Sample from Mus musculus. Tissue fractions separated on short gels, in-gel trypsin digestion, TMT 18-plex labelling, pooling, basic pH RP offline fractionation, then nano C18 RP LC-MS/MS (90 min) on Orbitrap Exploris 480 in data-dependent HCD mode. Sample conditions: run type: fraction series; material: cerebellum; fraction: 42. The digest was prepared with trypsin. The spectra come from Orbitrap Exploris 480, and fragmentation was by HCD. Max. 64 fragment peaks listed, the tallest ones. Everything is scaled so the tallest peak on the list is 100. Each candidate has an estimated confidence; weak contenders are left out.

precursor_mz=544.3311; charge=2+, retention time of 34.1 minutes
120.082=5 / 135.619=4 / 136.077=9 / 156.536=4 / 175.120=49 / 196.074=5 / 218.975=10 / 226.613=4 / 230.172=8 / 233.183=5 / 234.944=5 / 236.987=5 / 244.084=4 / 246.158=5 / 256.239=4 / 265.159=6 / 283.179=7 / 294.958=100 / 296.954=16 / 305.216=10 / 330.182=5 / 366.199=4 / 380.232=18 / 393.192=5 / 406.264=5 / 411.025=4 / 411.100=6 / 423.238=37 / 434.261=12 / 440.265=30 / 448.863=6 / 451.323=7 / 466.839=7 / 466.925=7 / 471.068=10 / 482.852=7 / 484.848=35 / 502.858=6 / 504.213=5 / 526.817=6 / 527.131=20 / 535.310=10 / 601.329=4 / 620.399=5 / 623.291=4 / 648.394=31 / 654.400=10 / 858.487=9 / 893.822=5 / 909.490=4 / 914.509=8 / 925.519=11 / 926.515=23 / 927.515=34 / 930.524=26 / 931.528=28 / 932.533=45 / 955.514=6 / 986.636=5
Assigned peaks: 175.12: y1 | 246.16: y2 | 440.27: y4 | 654.40: y6 | 434.26: b1 | 535.31: b2 | 648.39: b3 | 423.24: y4-NH3 | 406.26: a1 | 620.40: a3 | 305.22: tag ion
Proposed peptide: (tmtpro)-ETLPPAR - strong, 95%
Monoisotopic mass: 1086.6358 Da | Error: +10.9 ppm | Intensity explained: 26% | Bonds covered: 5 of 6 | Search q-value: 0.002 | Protein: Calcium binding protein 1 (Cabp1, D3Z1M4) | Observed mass: 1086.648 Da | Order taken from the database: none